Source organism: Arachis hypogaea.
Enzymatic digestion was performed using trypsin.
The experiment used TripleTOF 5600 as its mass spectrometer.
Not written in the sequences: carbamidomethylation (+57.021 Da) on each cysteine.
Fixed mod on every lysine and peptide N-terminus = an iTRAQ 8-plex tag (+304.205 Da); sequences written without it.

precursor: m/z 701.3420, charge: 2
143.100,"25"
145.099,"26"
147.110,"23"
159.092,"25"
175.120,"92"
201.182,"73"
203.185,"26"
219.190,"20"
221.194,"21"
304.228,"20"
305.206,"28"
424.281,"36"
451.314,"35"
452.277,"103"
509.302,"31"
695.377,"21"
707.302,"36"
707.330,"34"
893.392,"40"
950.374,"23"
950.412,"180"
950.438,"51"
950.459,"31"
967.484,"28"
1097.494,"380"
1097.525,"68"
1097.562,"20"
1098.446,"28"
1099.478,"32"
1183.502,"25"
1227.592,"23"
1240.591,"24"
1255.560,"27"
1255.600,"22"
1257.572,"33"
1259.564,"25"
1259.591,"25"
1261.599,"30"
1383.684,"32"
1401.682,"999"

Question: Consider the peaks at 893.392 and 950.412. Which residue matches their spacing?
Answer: The observed gap, 57.020, agrees with the residue mass of glycine (G), 57.021.

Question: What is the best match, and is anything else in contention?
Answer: FGWSANMER
Assignment confidence: 99%

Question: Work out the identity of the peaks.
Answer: y1 (175.12); y6 (707.30); y7 (893.39); y8 (950.41); b1 (452.28); b2 (509.30); b3 (695.38); b6 (967.48); b8 (1227.59); b6-NH3 (950.46); a1 (424.28); parent (1401.68); immonium W (159.09)

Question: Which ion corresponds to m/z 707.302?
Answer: The ion y6 accounts for m/z 707.302: the last 6 residues (SANMER), charge 1+.